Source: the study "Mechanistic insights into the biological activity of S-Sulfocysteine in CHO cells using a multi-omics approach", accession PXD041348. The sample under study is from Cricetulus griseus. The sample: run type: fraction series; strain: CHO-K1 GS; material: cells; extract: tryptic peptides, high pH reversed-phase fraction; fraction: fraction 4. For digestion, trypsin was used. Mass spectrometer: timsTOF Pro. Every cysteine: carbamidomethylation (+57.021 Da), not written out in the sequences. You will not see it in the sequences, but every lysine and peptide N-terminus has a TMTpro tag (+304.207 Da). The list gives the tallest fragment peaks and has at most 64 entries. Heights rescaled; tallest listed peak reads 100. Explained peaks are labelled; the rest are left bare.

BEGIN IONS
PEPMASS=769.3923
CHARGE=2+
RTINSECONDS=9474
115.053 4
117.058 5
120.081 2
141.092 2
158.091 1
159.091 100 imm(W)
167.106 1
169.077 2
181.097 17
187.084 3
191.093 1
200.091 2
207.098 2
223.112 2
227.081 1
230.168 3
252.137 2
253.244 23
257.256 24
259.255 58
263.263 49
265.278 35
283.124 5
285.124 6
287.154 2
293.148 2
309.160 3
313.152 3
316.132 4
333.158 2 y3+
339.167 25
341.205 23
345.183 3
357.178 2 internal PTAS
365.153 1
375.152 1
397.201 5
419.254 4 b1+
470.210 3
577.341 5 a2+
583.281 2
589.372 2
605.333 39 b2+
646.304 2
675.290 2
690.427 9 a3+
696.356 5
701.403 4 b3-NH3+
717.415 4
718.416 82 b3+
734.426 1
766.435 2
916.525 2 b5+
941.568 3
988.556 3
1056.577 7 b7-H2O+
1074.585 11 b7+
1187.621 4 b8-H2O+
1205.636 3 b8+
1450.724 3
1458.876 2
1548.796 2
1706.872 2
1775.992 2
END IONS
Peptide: NWIPTASMWGA (near certain)
Chemical formula: C65[13C]7H105N15[15N]2O18S
Calculated mass: 1536.7720 Da
Neutral mass: 1536.770 Da